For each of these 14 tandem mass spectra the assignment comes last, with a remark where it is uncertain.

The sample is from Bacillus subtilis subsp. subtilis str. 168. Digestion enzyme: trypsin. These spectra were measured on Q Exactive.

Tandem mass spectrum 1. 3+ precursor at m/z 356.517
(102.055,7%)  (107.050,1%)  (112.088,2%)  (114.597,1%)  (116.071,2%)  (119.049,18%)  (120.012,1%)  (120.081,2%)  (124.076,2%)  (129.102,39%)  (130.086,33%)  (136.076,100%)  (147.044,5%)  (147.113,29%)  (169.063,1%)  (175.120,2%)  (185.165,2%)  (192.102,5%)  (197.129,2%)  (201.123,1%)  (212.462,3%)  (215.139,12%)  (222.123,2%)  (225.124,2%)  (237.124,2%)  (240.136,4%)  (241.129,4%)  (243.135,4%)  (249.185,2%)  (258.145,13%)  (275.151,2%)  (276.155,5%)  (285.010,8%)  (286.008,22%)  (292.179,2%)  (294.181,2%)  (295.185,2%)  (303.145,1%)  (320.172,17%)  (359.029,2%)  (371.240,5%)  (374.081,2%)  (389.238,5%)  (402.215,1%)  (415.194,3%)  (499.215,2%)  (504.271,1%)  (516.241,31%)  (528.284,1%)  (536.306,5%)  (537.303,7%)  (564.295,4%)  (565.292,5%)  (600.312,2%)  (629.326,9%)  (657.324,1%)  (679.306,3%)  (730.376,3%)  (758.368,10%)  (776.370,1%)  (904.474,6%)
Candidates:
  YTRE(me)DIEK (45%)
  YTR(me)EDIEK (40%)
  YTRED(me)IEK (5%)
The doubt is over which residue is modified.
From protein: Glutamine synthetase (glnA, P12425); Taxon: Bacillus subtilis
Peak labels, taking the likeliest candidate: 136.076 imm. Y, 129.102 y1-H2O+, 130.086 y1-NH3+, 516.241 internal TRE(me)D, 147.113 y1+, 258.145 y2-H2O+, 215.139 internal IE-CO, 102.055 imm. E, 904.474 y7+, 276.155 y2+, 389.238 y3+, 243.135 internal IE, 415.194 internal RE(me)D, 679.306 b5+, 112.088 imm. R-NH3, 237.124 a2+, 225.124 internal IE-H2O, 402.215 y6++, 504.271 y4+

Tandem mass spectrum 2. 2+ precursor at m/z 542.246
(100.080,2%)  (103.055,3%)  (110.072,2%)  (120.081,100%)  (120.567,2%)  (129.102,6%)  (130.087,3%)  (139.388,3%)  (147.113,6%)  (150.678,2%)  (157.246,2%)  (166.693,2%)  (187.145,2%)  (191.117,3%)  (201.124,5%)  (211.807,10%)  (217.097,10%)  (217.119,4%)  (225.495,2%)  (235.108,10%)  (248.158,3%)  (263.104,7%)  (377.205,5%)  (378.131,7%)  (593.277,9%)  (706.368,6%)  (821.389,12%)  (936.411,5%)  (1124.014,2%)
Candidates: unknown

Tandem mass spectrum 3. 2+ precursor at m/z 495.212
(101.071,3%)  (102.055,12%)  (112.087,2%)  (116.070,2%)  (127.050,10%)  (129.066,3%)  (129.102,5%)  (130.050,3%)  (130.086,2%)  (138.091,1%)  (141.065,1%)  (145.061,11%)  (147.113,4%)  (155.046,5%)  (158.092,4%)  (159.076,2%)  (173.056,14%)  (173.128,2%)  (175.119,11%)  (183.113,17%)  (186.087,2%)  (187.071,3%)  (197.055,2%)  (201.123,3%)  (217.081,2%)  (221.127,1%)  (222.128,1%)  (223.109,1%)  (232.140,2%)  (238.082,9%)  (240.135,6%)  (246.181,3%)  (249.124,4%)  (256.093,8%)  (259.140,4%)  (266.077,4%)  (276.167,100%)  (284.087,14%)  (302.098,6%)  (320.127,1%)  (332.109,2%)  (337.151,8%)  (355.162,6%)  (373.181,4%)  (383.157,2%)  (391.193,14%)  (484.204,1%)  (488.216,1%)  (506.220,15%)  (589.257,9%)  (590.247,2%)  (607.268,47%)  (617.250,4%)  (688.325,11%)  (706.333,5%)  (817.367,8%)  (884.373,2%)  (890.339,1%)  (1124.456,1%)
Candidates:
  DGE(-h2o)VTDDTR (90%)
Molecular formula: C38H60N12O19; Share of listed intensity explained: 75%; Bond coverage: 7 of 8; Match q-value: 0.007; From protein: Phosphoglycerate kinase (pgk, P40924); Taxon: Bacillus subtilis; Order taken from the database: D1-G2
Peak labels: 276.167 y2+, 607.268 y5+, 183.113 internal VT-H2O, 506.220 y4+, 284.087 b3+, 173.056 b2+, 391.193 y3+, 688.325 y6-H2O+, 145.061 a2+, 175.119 y1+, 589.257 y5-H2O+, 817.367 y7+, 256.093 a3+, 355.162 a4+, 706.333 y6+, 155.046 b2-H2O+, 158.092 y1-NH3+, 266.077 b3-H2O+, 373.181 y3-H2O+, 259.140 y2-NH3+, 201.123 internal VT, 332.109 internal TDD, 383.157 b4+, 590.247 y5-NH3+, 217.081 internal TD, 173.128 internal VT-CO, 112.087 imm. R-NH3, 484.204 b5+

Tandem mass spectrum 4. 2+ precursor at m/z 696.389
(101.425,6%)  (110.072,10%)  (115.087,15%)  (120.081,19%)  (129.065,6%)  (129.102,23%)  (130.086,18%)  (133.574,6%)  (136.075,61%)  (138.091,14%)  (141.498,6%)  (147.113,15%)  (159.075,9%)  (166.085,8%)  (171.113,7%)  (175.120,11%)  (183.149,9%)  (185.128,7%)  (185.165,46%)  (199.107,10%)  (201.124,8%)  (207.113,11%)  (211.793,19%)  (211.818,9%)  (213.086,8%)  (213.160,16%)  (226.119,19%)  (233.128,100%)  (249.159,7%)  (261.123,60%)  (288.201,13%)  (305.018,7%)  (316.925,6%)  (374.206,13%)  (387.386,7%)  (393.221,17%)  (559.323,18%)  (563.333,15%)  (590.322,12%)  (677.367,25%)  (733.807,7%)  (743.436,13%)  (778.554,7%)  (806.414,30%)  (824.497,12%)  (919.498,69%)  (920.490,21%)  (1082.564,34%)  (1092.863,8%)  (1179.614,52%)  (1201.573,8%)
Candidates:
  VLPYLENGIGFR(me) (50%)
Peak labels: 233.128 internal PY-CO, 919.498 y8+, 136.075 imm. Y, 261.123 internal PY, 1179.614 y10+, 185.165 a2+, 1082.564 y9+, 806.414 y7+, 677.367 y6+, 120.081 imm. F, 393.221 y3+, 213.160 b2+, 563.333 y5+, 374.206 internal LPY, 590.322 y10++, 171.113 internal GI

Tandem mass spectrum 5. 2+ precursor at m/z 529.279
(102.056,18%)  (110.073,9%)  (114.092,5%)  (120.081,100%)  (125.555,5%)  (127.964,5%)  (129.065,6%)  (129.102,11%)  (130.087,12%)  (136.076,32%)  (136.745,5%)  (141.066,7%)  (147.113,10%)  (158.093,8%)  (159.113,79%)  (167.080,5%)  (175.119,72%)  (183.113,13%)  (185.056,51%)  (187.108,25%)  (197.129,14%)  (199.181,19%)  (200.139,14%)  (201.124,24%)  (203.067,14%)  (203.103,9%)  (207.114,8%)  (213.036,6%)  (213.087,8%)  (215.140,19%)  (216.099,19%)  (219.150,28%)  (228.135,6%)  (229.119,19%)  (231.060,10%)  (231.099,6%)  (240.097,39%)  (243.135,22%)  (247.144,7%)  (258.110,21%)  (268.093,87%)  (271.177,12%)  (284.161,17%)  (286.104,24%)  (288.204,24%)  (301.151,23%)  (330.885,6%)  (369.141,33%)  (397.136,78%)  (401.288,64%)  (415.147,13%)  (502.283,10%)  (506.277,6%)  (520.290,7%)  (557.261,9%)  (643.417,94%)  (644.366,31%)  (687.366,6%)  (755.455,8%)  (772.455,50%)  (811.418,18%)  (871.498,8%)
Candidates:
  SN(-nh3)TELELLR (75%)
Peak labels: 643.417 y5+, 268.093 b3-H2O+, 397.136 b4-H2O+, 175.119 y1+, 401.288 y3+, 185.056 b2+, 772.455 y6+, 286.104 b3+, 288.204 y2+, 243.135 internal EL, 258.110 a3+, 215.140 internal EL-CO, 102.056 imm. E, 415.147 b4+, 271.177 y2-NH3+, 203.103 internal TE-CO, 213.087 internal TE-H2O, 158.093 y1-NH3+, 231.099 internal TE

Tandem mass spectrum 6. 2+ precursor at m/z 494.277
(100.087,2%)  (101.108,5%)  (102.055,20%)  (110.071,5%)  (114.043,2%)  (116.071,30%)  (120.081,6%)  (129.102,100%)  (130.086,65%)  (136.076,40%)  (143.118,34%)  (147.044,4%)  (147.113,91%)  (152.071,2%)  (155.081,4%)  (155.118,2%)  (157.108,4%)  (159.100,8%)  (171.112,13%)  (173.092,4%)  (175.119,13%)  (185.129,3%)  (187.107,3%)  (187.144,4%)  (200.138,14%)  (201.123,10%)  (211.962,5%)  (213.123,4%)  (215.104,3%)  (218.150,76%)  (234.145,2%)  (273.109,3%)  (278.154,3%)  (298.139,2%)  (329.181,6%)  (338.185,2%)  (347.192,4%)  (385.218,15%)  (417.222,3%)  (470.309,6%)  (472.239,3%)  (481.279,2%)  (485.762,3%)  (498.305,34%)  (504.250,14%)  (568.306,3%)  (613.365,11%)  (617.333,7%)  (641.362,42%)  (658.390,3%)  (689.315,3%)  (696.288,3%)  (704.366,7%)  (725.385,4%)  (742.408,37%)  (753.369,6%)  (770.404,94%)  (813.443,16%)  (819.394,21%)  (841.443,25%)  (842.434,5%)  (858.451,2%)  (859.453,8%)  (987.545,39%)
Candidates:
  RVEIE(me)EAK (90%)
Molecular formula: C42H74N12O15; Share of listed intensity explained: 71%; Bond coverage: 5 of 7; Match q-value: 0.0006; From protein: Large ribosomal subunit assembly factor BipA (bipA, O07631); Taxon: Bacillus subtilis; Order taken from the database: R1-E3
Peak labels: 129.102 y1-H2O+, 770.404 b6+, 147.113 y1+, 218.150 y2+, 130.086 y1-NH3+, 641.362 b5+, 987.545 p+, 742.408 a6+, 498.305 b4+, 841.443 b7+, 102.055 imm. E, 813.443 y7-H2O+, 385.218 b3+, 200.138 y2-H2O+, 613.365 a5+, 201.123 y2-NH3+, 329.181 y3-H2O+, 470.309 a4+, 101.108 imm. K, 347.192 y3+, 273.109 internal E(me)E, 472.239 y4-H2O+, 485.762 p-NH3++, 481.279 b4-NH3+

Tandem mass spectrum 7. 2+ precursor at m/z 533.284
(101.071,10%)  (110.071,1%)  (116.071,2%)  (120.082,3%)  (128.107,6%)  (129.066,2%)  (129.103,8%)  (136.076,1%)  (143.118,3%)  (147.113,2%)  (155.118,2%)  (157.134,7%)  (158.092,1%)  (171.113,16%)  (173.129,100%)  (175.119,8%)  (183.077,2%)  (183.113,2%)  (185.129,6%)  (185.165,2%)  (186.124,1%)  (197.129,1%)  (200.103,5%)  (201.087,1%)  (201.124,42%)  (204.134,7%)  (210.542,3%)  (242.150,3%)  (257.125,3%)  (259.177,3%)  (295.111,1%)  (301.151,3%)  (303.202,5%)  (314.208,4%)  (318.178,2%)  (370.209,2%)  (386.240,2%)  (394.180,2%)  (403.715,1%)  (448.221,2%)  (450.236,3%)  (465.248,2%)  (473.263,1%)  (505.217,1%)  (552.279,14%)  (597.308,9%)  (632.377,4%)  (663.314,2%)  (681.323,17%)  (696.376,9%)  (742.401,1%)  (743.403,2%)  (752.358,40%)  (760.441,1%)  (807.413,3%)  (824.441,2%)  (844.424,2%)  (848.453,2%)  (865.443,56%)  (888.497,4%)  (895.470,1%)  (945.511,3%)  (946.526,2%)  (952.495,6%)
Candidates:
  TVIAESFE(me)R (90%)
Molecular formula: C47H76N12O16; Share of listed intensity explained: 67%; Bond coverage: 7 of 8; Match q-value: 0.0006; From protein: Aconitate hydratase A (citB, P09339); Taxon: Bacillus subtilis; Order taken from the database: T1-V2
Peak labels: 173.129 a2+, 865.443 y7+, 201.124 b2+, 752.358 y6+, 681.323 y5+, 552.279 y4+, 175.119 y1+, 157.134 internal IA-CO, 185.129 internal IA, 314.208 b3+, 301.151 y2-NH3+, 120.082 imm. F, 465.248 y3+, 183.113 b2-H2O+, 183.077 internal AE-H2O, 448.221 y3-NH3+, 663.314 y5-H2O+, 318.178 y2+, 158.092 y1-NH3+, 201.087 internal AE

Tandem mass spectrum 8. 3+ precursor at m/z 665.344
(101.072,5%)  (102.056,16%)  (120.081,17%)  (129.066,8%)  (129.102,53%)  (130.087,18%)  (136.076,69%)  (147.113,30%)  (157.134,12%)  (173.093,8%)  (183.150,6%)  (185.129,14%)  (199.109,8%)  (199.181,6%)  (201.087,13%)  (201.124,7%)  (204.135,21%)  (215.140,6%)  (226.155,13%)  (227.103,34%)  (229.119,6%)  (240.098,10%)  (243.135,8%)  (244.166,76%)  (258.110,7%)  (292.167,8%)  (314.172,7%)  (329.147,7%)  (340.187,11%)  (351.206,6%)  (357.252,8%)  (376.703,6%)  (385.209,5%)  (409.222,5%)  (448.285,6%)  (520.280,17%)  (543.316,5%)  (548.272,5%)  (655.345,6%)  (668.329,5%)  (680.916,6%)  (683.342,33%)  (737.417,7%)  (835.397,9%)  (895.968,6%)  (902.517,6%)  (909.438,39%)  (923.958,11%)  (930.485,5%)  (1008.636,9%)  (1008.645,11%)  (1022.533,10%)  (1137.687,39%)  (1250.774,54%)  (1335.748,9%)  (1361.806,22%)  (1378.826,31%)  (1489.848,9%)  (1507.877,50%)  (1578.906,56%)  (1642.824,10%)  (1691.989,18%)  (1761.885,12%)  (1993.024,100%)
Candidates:
  RFDSLSELLDRFYFGK picked at isotope +1 (80%)
Peak labels: 1993.024 p+, 136.076 imm. Y, 129.102 y1-H2O+, 147.113 y1+, 204.135 y2+, 130.087 y1-NH3+, 120.081 imm. F, 102.056 imm. E, 923.958 b15++, 1642.824 b13+, 835.397 b7+, 351.206 y3+, 409.222 y6++

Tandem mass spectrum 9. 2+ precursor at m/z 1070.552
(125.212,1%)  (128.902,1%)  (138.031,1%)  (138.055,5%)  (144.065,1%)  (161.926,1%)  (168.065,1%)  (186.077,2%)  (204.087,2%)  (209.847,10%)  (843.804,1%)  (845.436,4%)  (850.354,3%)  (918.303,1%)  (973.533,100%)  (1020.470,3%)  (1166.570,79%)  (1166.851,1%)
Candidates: unassigned

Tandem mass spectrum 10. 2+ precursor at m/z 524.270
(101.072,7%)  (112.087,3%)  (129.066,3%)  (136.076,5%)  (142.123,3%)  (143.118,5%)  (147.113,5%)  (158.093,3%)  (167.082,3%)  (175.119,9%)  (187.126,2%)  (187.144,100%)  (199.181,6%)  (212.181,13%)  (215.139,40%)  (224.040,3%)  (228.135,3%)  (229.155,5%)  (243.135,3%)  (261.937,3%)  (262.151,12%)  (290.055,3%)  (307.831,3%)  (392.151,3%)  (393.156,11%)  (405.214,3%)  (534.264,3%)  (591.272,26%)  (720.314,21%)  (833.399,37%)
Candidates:
  TLLEGEE(me)SR (80%)
  TLLEGE(me)ESR (10%)
The doubt is over which residue is modified.
From protein: Keratin, type II cytoskeletal 1 (KRT1, P04264); Taxon: Homo sapiens
Peak labels, taking the likeliest candidate: 187.144 a2+, 215.139 b2+, 833.399 y7+, 591.272 y5+, 720.314 y6+, 262.151 y2+, 175.119 y1+, 158.093 y1-NH3+, 243.135 internal LE, 405.214 y3+, 112.087 imm. R-NH3

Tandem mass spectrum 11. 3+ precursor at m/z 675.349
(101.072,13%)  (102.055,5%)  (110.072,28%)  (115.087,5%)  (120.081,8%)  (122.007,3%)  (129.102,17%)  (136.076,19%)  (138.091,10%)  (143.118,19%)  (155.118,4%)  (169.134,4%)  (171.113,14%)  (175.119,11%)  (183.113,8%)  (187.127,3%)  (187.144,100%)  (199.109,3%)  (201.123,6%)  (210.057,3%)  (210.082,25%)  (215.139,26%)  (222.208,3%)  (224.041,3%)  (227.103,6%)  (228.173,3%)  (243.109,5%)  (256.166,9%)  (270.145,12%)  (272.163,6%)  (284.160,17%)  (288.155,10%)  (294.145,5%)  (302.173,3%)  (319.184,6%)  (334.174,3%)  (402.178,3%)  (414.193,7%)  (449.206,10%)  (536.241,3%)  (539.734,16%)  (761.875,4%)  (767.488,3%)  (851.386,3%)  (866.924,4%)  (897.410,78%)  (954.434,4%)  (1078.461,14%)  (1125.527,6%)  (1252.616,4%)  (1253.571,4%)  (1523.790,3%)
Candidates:
  TLSSIIGVQQ(deam)VPEEETHR (80%)
  TLSSIIGVQ(deam)QVPEEETHR (10%)
The doubt is over which residue is modified.
From protein: UTP--glucose-1-phosphate uridylyltransferase (gtaB, Q05852); Taxon: Bacillus subtilis
Peak labels, taking the likeliest candidate: 187.144 a2+, 897.410 y7+, 110.072 imm. H, 215.139 b2+, 143.118 internal IG-CO, 284.160 b3-H2O+, 171.113 internal IG, 101.072 imm. Q, 270.145 internal LSS-H2O, 175.119 y1+, 449.206 y7++, 288.155 internal LSS, 183.113 internal LS-H2O, 1125.527 y9+, 201.123 internal LS, 227.103 internal PE, 102.055 imm. E, 1253.571 y10+, 761.875 y13++, 302.173 b3+, 199.109 internal PE-CO

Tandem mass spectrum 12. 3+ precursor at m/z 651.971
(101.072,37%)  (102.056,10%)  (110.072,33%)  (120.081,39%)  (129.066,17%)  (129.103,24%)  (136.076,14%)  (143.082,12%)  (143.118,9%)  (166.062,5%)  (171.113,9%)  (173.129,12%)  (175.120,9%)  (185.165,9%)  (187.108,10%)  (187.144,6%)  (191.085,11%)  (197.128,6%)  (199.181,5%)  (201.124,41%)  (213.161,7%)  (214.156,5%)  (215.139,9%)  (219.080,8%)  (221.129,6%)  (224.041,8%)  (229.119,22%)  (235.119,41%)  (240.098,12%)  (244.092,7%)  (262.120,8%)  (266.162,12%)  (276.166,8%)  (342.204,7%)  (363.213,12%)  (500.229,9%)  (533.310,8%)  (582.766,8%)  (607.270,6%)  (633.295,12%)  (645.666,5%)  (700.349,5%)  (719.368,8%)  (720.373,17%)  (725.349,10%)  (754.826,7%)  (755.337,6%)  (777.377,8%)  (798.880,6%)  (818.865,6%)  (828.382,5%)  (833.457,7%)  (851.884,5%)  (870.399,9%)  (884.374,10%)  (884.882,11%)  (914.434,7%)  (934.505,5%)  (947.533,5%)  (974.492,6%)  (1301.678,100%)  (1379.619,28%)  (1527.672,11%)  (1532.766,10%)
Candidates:
  VDFNVPM(ox)KDGEVTDDTR (35%)
  DLEFGTGGM(ox)RGEIGAGTNR (5%)
Peak labels, taking the likeliest candidate: 120.081 imm. F, 1379.619 y12+, 187.108 a2+, 102.056 imm. E, 870.399 y15++, 175.120 y1+, 276.166 y2+, 607.270 y5+

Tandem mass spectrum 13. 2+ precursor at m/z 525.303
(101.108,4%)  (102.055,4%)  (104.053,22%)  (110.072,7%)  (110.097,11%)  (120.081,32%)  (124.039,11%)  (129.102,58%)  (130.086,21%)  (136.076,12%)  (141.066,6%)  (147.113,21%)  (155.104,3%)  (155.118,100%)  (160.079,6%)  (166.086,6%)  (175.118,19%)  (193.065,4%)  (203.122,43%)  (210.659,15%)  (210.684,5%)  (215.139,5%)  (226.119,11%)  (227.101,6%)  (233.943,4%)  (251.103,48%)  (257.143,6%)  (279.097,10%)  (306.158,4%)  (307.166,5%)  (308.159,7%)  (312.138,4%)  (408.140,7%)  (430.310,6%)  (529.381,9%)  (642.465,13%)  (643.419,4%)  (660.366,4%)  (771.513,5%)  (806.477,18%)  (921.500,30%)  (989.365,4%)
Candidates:
  DYEIVLR(me)K (90%)
Molecular formula: C48H80N12O14; Share of listed intensity explained: 35%; Bond coverage: 5 of 7; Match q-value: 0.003; From protein: Septum site-determining protein DivIVA (divIVA, P71021); Taxon: Bacillus subtilis; Order taken from the database: D1-Y2, L6-R7
Peak labels: 129.102 y1-H2O+, 251.103 a2+, 130.086 y1-NH3+, 147.113 y1+, 642.465 y5+, 136.076 imm. Y, 279.097 b2+, 529.381 y4+, 408.140 b3+, 430.310 y3+, 771.513 y6+, 102.055 imm. E, 101.108 imm. K

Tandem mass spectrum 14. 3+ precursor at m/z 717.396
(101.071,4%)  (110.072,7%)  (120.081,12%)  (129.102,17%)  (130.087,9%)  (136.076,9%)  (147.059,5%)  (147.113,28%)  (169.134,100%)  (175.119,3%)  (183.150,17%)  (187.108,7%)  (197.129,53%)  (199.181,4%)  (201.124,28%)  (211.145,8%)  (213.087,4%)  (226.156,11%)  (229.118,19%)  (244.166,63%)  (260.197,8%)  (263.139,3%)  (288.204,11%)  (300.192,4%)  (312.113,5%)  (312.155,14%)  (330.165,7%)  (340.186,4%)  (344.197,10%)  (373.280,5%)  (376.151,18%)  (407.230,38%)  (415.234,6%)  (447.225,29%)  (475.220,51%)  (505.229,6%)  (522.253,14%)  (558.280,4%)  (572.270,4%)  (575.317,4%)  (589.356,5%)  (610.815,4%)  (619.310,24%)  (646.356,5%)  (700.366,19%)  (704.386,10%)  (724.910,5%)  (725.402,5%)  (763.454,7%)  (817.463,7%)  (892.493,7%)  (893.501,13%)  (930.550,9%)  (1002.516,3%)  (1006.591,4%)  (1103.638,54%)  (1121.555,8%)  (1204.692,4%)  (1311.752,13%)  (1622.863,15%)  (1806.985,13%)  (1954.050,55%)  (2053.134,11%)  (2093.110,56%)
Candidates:
  PVFAIC[+71.0371]HGPQVLIDTDLLK (90%)
From protein: Putative cysteine protease YraA (yraA, O06006); Taxon: Bacillus subtilis
Peak labels: 169.134 a2+, 1954.050 y17+, 197.129 b2+, 147.113 y1+, 129.102 y1-H2O+, 1622.863 y14+, 312.155 internal IDT-H2O, 1311.752 y12+, 1806.985 y16+, 120.081 imm. F, 2053.134 y18+, 704.386 y6+, 344.197 b3+, 130.087 y1-NH3+, 930.550 y8+, 260.197 y2+, 1121.555 b10+, 110.072 imm. H, 817.463 y7+, 330.165 internal IDT, 415.234 b4+, 373.280 y3+, 724.910 y13++, 589.356 y5+, 101.071 imm. Q, 610.815 b11++